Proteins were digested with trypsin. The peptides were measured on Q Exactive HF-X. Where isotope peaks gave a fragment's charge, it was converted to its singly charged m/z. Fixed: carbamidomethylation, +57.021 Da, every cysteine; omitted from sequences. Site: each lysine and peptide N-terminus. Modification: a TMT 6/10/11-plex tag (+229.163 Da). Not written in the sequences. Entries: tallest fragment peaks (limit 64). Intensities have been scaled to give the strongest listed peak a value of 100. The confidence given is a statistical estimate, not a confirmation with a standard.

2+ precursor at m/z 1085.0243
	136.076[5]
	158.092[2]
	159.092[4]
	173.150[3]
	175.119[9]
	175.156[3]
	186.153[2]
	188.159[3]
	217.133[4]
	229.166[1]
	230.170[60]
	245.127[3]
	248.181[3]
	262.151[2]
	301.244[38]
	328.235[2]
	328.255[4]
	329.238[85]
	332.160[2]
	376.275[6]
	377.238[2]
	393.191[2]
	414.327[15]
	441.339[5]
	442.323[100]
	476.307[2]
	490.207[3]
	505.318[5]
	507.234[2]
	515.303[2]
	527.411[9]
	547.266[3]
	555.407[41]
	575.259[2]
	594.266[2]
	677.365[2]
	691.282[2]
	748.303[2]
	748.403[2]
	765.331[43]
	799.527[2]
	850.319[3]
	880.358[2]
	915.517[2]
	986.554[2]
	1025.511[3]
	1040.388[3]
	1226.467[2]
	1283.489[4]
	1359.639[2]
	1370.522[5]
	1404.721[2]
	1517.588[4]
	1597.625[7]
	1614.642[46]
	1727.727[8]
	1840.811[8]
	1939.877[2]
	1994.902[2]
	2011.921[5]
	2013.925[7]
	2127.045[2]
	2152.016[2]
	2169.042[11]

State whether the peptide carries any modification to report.
No, nothing to report.

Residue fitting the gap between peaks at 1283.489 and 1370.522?
Observed difference: 87.033. Matching residue: serine (S). Residue mass: 87.032.

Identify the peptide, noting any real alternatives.
VIIPFSGWCDGNSNMSR, high, 99%

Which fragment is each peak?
[(158.092, "y1-NH3"), (159.092, "imm W"), (175.119, "y1"), (230.170, "cleaved tag"), (245.127, "y2-NH3"), (262.151, "y2"), (301.244, "a1"), (329.238, "b1"), (332.160, "int(PFS)"), (393.191, "y3"), (414.327, "a2"), (442.323, "b2"), (490.207, "y4-NH3"), (507.234, "y4"), (527.411, "a3"), (555.407, "b3"), (575.259, "int(PFSGW)"), (594.266, "y5"), (691.282, "y6-NH3"), (748.303, "y7-NH3"), (765.331, "y7"), (799.527, "b5"), (880.358, "y8"), (1040.388, "y9"), (1226.467, "y10"), (1283.489, "y11"), (1370.522, "y12"), (1404.721, "b10"), (1517.588, "y13"), (1597.625, "y14-NH3"), (1614.642, "y14"), (1727.727, "y15"), (1840.811, "y16"), (2169.042, "p")]

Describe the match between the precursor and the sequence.
The mass error is -0.2 ppm, as the calculated m/z is 1085.0246.

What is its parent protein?
Plakophilin-1 (PKP1, Q13835), residues 379 to 395.

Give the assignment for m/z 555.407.
Peak at m/z 555.407, assigned b3: the first 3 residues (VII), charge 1+.

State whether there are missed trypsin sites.
No site was missed.